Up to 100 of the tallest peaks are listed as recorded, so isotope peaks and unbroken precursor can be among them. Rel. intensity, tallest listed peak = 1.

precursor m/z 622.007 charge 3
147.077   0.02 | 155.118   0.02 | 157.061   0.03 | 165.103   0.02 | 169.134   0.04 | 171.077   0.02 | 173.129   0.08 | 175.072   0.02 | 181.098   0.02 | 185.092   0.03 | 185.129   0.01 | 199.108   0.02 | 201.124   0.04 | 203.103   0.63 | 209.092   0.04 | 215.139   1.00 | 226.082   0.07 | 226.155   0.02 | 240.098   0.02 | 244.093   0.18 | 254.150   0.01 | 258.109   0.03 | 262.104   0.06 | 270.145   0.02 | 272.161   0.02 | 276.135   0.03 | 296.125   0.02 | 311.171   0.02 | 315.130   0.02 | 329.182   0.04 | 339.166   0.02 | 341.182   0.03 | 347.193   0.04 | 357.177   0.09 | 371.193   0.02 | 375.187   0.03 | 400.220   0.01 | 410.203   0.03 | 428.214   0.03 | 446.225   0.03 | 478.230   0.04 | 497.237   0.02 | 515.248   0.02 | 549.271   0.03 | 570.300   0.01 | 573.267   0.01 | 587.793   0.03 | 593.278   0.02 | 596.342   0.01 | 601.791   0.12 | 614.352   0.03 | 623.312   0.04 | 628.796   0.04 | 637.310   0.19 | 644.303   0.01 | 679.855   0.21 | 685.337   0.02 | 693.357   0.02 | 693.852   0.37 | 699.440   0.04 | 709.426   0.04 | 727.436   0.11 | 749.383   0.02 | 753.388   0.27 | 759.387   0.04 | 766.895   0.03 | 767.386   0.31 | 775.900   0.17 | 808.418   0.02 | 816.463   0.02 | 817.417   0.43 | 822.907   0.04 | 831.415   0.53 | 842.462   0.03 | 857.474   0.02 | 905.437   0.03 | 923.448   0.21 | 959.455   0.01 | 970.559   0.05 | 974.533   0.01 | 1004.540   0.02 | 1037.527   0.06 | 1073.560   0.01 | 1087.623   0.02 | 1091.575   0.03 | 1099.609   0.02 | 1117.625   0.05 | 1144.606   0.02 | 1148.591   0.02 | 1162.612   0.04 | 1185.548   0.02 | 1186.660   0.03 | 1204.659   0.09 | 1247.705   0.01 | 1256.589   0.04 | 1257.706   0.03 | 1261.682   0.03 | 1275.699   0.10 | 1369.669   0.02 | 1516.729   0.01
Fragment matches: y(2) +PV = 215.139, b(2) +SS = 175.072, b(3) +S = 262.104, b(4) +I = 375.187, b(5) +A = 446.225, b(8) +SFK = 808.418, b(9) +D = 923.448, b(11) +PK = 1148.591, b(12) +I = 1261.682, b(2)-H2O = 157.061, b(3)-H2O = 244.093, b(4)-H2O = 357.177, b(5)-H2O = 428.214, b(6)-H2O = 515.248, b(9)-H2O = 905.437, a(2) = 147.077, a(4) = 347.193, internal-SIA-H2O = 254.150, internal-SIA = 272.161, internal-KDP = 341.182, internal-SFKD = 478.230, internal-PKISTS = 614.352
Top candidate: SSSIASFKDPKISTSLPV, high, 99%
Formula: C83H138N20O28; Monoisotopic mass: 1862.9989 Da; Share of listed intensity explained: 27%; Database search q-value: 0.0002

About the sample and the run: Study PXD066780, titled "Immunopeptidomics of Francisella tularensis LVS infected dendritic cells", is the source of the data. No digest: the peptides were measured without adding a protease. Instrument: Q Exactive.